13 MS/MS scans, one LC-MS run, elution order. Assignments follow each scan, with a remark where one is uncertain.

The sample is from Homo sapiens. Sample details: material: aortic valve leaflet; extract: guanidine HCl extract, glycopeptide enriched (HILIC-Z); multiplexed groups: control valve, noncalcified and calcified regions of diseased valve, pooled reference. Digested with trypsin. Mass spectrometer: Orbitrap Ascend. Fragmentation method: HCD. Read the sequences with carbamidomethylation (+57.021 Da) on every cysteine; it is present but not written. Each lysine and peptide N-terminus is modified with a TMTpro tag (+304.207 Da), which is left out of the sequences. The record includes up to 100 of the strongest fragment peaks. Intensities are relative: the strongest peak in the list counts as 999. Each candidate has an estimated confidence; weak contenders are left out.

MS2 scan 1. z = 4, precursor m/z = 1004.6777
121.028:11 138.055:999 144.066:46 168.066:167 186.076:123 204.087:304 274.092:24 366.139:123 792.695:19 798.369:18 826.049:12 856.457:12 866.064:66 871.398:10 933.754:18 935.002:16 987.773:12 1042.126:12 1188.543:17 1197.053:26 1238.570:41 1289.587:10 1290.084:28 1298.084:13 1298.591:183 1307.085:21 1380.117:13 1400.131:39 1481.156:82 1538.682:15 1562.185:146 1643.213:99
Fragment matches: no assignments
Peptide call: not identified

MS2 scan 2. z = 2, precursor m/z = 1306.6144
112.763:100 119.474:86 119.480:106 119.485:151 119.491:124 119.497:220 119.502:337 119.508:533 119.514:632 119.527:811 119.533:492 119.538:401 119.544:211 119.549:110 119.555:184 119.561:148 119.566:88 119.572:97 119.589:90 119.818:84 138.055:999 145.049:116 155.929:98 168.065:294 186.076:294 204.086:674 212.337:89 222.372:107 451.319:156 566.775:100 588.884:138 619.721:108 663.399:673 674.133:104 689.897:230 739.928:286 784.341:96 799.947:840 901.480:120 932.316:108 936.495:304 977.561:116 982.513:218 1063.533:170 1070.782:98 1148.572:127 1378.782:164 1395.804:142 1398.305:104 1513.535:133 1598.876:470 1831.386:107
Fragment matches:
oxonium HexNAc fragment 138.06
oxonium HexNAc-2H2O 168.07
oxonium HexNAc-H2O 186.08
oxonium HexNAc 204.09
y1+ 451.32
y3+ 663.40
Y1++ 799.95
Y2++ 901.48
y6+ 977.56
Y3++ 982.51
Y4++ 1063.53
Y0+ 1395.80
Y1+ 1598.88
Peptide call: N[+1216.4229]NSIPDK (prob. 90%)

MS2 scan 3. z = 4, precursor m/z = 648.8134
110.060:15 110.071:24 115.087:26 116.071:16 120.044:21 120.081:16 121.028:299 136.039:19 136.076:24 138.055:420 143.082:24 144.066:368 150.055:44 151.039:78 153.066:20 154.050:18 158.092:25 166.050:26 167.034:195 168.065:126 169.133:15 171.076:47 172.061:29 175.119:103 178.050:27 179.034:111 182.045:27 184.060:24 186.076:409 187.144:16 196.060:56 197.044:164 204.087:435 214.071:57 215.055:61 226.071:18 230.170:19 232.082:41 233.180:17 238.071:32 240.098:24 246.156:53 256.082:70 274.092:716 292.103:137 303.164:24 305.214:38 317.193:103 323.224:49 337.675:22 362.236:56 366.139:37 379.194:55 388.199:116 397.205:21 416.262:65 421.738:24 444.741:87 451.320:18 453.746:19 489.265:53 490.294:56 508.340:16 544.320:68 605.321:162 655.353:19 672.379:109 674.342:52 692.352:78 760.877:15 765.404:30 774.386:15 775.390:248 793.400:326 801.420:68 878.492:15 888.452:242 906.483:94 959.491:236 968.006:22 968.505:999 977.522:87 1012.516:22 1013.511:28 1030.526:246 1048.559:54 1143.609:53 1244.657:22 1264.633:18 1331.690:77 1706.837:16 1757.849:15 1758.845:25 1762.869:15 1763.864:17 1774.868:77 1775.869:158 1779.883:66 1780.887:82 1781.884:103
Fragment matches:
int. AA-CO 115.09
oxonium HexNAc fragment 138.06
int. AA 143.08
oxonium HexNAc fragment 144.07
y1-NH3+ 158.09
oxonium HexNAc-2H2O 168.07
y1+ 175.12
oxonium HexNAc-H2O 186.08
oxonium HexNAc 204.09
y2+ 246.16
oxonium NeuAc-H2O 274.09
oxonium NeuAc 292.10
cleaved tag 305.21
y3+ 317.19
b1+ 362.24
oxonium HexHexNAc 366.14
y4+ 416.26
b2+ 490.29
y5+ 544.32
b3+ 605.32
y6-NH3+ 655.35
y6+ 672.38
b4-H2O+ 674.34
b4+ 692.35
a5+ 765.40
b5-H2O+ 775.39
b5+ 793.40
y7+ 801.42
a6+ 878.49
y8+ 888.45
b6+ 906.48
y9+ 959.49
Y0++ 968.51
b7+ 977.52
y10-H2O+ 1012.52
y10+ 1030.53
b8+ 1048.56
y11+ 1143.61
y12+ 1244.66
b10+ 1264.63
y13+ 1331.69
Peptide call: GQDSTIAASEQQVAAR with O-linked sugar of composition HexNAc1Hex1NeuAc1 (+656.228 Da); the site is not settled (prob. 90%)

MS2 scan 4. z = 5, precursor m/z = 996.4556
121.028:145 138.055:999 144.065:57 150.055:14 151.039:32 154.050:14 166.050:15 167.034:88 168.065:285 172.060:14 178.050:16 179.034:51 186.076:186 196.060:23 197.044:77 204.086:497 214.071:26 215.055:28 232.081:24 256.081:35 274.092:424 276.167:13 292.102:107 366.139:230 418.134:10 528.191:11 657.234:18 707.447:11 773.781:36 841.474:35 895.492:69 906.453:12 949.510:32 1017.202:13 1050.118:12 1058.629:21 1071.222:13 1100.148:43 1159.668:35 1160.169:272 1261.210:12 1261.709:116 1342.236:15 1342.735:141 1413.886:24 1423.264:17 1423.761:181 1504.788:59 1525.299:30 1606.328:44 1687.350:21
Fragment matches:
oxonium HexNAc fragment 138.06
oxonium HexNAc fragment 144.07
oxonium HexNAc-2H2O 168.07
oxonium HexNAc-H2O 186.08
oxonium HexNAc 204.09
oxonium NeuAc-H2O 274.09
y2+ 276.17
oxonium NeuAc 292.10
oxonium HexHexNAc 366.14
oxonium Hex2HexNAc 528.19
oxonium HexHexNAcNeuAc 657.23
b4++ 707.45
Y1+++ 773.78
Y2+++ 841.47
Y3+++ 895.49
Y4+++ 949.51
Y0++ 1058.63
Y1++ 1160.17
Y2++ 1261.71
Y3++ 1342.74
b4+ 1413.89
Y4++ 1423.76
Y5++ 1504.79
Peptide call: KKEDALN[+2861.0001]ETR as its M+1 isotope (prob. 90%)

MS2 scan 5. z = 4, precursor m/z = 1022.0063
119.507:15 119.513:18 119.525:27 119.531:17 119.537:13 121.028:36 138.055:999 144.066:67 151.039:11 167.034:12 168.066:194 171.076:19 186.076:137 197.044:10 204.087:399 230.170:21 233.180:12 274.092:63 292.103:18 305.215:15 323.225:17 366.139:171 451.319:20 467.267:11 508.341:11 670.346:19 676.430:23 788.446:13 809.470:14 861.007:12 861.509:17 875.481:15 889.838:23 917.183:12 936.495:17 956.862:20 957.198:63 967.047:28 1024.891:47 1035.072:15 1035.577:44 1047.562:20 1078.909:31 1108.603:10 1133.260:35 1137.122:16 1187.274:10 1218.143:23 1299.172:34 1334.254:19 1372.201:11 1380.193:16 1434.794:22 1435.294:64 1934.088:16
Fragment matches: no assignments
Peptide call: unknown

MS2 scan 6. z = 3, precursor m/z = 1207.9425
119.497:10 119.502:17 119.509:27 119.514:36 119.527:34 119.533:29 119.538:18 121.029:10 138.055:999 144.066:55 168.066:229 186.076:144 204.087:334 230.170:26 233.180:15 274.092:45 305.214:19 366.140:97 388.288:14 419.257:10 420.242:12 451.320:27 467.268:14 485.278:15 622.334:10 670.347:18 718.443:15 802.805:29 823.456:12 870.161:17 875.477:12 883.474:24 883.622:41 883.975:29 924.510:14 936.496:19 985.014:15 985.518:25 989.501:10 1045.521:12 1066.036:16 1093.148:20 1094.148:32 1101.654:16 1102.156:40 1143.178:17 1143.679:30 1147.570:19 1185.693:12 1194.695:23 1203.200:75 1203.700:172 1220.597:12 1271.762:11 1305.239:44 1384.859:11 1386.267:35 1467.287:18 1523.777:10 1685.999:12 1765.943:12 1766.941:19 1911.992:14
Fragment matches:
oxonium HexNAc fragment 138.06
oxonium HexNAc fragment 144.07
oxonium HexNAc-2H2O 168.07
oxonium HexNAc-H2O 186.08
oxonium HexNAc 204.09
cleaved tag 305.21
oxonium HexHexNAc 366.14
b1+ 419.26
y1+ 451.32
Y2+++ 870.16
y2+ 883.62
Y0++ 1101.65
Y0++ isotope 1102.16
Y1++ 1203.20
Y1++ isotope 1203.70
y5+ 1271.76
y6+ 1384.86
Peptide call: N[+1419.5022]VTAQICIDKK (prob. 90%)

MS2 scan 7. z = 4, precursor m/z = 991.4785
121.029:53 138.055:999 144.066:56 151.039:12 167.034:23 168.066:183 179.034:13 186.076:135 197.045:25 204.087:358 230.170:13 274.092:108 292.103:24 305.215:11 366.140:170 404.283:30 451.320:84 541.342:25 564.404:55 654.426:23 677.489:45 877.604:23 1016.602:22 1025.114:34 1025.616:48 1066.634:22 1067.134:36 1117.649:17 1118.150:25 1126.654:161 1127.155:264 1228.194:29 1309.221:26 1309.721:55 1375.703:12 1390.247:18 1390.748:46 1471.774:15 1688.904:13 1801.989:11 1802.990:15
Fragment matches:
oxonium HexNAc fragment 138.06
oxonium HexNAc fragment 144.07
oxonium HexNAc-2H2O 168.07
oxonium HexNAc-H2O 186.08
oxonium HexNAc 204.09
oxonium NeuAc-H2O 274.09
oxonium NeuAc 292.10
cleaved tag 305.22
oxonium HexHexNAc 366.14
b1+ 404.28
y1+ 451.32
b2+ 541.34
y2+ 564.40
b3+ 654.43
y3+ 677.49
y5+ 877.60
Y0++ 1025.11
Y0++ isotope 1025.62
Y1++ 1126.65
Y1++ isotope 1127.16
Y2++ 1228.19
Y3++ 1309.22
Y3++ isotope 1309.72
Y4++ 1390.25
Y4++ isotope 1390.75
Peptide call: VHIN[+1913.6770]TTSDSILLK (prob. 90%)

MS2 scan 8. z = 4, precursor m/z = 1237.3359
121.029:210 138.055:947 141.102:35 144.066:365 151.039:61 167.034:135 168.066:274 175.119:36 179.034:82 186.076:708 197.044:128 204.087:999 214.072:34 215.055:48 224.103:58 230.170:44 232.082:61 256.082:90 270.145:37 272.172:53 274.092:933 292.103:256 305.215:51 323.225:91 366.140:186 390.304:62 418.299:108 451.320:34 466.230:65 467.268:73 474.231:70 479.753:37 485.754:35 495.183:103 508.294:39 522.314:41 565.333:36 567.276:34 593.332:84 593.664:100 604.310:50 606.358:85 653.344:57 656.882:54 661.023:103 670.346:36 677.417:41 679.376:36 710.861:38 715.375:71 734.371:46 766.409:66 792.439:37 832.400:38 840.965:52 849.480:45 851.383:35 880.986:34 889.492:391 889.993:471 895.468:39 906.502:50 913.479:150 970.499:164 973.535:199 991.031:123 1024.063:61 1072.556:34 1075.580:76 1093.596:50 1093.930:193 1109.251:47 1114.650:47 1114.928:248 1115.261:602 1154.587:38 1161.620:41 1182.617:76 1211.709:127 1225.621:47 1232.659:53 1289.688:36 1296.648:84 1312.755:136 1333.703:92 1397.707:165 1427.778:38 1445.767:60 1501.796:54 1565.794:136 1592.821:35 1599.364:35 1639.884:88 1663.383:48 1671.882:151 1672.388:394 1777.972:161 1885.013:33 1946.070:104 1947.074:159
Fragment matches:
oxonium HexNAc fragment 138.06
oxonium HexNAc fragment 144.07
oxonium HexNAc-2H2O 168.07
oxonium HexNAc-H2O 186.08
oxonium HexNAc 204.09
int. ATP 270.15
oxonium NeuAc-H2O 274.09
oxonium NeuAc 292.10
cleaved tag 305.22
oxonium HexHexNAc 366.14
a1+ 390.30
b1+ 418.30
y1+ 451.32
int. PPGVD 466.23
b2+ 565.33
int. PPGVDT 567.28
y14+++ 593.33
y14+++ isotope 593.66
y8++ 606.36
y9++ 656.88
y3+ 677.42
b3+ 679.38
b4+ 766.41
y12++ 792.44
y13++ 840.97
b5-CH4SO+ 849.48
y14-NH3++ 880.99
y14++ 889.49
y14++ isotope 889.99
b5-H2O+ 895.47
b6-CH4SO+ 906.50
b5+ 913.48
b6+ 970.50
y16++ 973.54
y17++ 1024.06
y7+ 1114.65
Y0+++ 1114.93
Y0+++ isotope 1115.26
b8+ 1154.59
b9-CH4SO+ 1161.62
Y1+++ 1182.62
y8+ 1211.71
b9+ 1225.62
b10-CH4SO+ 1232.66
b10+ 1296.65
y9+ 1312.76
b11-CH4SO+ 1333.70
b11+ 1397.71
y10+ 1427.78
b13-CH4SO+ 1501.80
b13+ 1565.79
Y0++ 1671.88
Y0++ isotope 1672.39
y14+ 1777.97
y16+ 1946.07
y16+ isotope 1947.07
Peptide call: IM[+15.9949]NSFGPSAATPAPPGVDTPPPSRPEK + O-linked sugar of composition HexNAc2Hex2NeuAc3 (+1603.551 Da) (site open) (prob. 90%)

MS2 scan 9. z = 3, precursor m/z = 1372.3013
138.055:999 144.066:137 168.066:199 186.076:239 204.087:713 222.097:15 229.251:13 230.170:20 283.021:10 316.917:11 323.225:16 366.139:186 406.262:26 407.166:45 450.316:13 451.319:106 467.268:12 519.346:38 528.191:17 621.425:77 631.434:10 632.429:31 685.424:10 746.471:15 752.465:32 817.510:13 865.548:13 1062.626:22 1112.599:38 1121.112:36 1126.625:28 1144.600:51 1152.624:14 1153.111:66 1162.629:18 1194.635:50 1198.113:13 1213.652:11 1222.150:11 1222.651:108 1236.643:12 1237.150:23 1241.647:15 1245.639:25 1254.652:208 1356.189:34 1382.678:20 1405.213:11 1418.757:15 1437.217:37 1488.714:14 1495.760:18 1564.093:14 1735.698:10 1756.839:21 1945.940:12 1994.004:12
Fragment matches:
oxonium HexNAc fragment 138.06
oxonium HexNAc fragment 144.07
oxonium HexNAc-2H2O 168.07
oxonium HexNAc-H2O 186.08
oxonium HexNAc 204.09
oxonium HexHexNAc 366.14
b1+ 406.26
y1+ 451.32
b2+ 519.35
oxonium Hex2HexNAc 528.19
y3+ 621.43
b3+ 632.43
b4+ 746.47
y4+ 752.47
b5+ 817.51
y5+ 865.55
y7-CH4SO+ 1062.63
y7+ 1126.63
Y0++ 1153.11
y8+ 1241.65
Y1++ 1254.65
Y2++ 1356.19
Y3++ 1437.22
y10+ 1488.71
y11-CH4SO+ 1495.76
Peptide call: TLLNASCDNM[+15.9949]LMGIK with an N-glycan of about 1810 Da, composition not settled (prob. 90%)

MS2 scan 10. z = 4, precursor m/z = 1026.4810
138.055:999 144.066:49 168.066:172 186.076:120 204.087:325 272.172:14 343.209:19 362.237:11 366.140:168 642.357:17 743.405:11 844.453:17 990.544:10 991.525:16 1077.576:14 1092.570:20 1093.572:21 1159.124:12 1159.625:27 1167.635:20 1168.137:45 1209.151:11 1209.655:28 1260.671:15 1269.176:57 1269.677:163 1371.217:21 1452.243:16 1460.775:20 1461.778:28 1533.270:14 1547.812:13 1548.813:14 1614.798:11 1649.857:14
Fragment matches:
oxonium HexNAc fragment 138.06
oxonium HexNAc fragment 144.07
oxonium HexNAc-2H2O 168.07
oxonium HexNAc-H2O 186.08
oxonium HexNAc 204.09
y2+ 272.17
y3+ 343.21
b1+ 362.24
oxonium HexHexNAc 366.14
y6+ 642.36
y7+ 743.41
y8+ 844.45
y9+ 991.53
y10+ 1092.57
y10+ isotope 1093.57
Y0++ 1167.64
Y0++ isotope 1168.14
Y1++ 1269.18
Y1++ isotope 1269.68
y14+ 1460.78
y14+ isotope 1461.78
y15+ 1547.81
y15+ isotope 1548.81
Peptide call: GPNLTSPASITFTTGLEAPR, glycosylated (about 1769 Da of glycan, composition uncertain) (prob. 90%)

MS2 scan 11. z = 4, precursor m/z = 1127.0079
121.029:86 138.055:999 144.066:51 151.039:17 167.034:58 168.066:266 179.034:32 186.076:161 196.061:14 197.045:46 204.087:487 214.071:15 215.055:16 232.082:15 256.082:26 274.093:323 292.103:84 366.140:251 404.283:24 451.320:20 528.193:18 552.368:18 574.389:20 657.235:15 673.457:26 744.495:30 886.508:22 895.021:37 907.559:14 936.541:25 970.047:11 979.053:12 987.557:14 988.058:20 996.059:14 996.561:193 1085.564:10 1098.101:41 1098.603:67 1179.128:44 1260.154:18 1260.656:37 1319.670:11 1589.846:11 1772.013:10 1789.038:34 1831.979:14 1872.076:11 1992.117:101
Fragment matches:
oxonium HexNAc fragment 138.06
oxonium HexNAc fragment 144.07
oxonium HexNAc-2H2O 168.07
oxonium HexNAc-H2O 186.08
oxonium HexNAc 204.09
oxonium NeuAc-H2O 274.09
oxonium NeuAc 292.10
oxonium HexHexNAc 366.14
b1+ 404.28
y1+ 451.32
oxonium Hex2HexNAc 528.19
y2+ 552.37
b3+ 574.39
oxonium HexHexNAcNeuAc 657.24
b4+ 673.46
b5+ 744.50
Y0++ 895.02
b6+ 907.56
Y1++ 996.56
Y2++ 1098.10
Y2++ isotope 1098.60
Y3++ 1179.13
Y4++ 1260.15
Y4++ isotope 1260.66
Y0+ 1789.04
Y1+ 1992.12
Peptide call: VGLVAYSNETK plus an N-glycan near 2716 Da; its composition is open (prob. 90%)

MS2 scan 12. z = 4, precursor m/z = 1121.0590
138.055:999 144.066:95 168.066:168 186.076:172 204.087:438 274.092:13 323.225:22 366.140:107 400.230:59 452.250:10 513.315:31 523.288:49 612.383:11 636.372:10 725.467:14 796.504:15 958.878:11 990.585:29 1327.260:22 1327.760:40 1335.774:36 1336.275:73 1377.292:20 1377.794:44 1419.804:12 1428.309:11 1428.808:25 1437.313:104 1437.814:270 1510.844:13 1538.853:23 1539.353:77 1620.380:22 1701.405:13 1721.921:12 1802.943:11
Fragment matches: no assignments
Peptide call: unassigned

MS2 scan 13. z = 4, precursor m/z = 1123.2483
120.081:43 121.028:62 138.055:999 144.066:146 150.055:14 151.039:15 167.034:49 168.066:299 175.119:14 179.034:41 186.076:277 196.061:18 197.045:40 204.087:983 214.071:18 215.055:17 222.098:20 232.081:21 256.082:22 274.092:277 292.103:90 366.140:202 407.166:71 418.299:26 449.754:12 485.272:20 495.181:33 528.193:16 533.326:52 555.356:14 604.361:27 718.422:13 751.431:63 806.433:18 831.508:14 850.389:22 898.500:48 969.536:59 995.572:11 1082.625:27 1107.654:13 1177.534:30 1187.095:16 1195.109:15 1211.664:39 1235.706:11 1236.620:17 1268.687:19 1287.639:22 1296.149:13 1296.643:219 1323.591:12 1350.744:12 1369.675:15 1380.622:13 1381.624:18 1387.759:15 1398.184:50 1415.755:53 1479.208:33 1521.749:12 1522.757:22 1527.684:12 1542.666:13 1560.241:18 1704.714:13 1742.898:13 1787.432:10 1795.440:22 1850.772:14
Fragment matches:
F immonium 120.08
oxonium HexNAc fragment 138.06
oxonium HexNAc fragment 144.07
oxonium HexNAc-2H2O 168.07
y1+ 175.12
oxonium HexNAc-H2O 186.08
oxonium HexNAc 204.09
oxonium NeuAc-H2O 274.09
oxonium NeuAc 292.10
oxonium HexHexNAc 366.14
b1+ 418.30
oxonium Hex2HexNAc 528.19
b2+ 533.33
b3+ 604.36
b4+ 751.43
b5+ 898.50
b6+ 969.54
b7+ 1082.63
Y0++ 1195.11
b8+ 1211.66
b9+ 1268.69
Y1++ 1296.64
Y1+Fuc++ 1369.68
a10+ 1387.76
Y2++ 1398.18
b10+ 1415.76
Y3++ 1479.21
Y4++ 1560.24
b13+ 1742.90
Peptide call: LDAFFALEGFPTEPN[+2100.7615]SSSR (prob. 90%)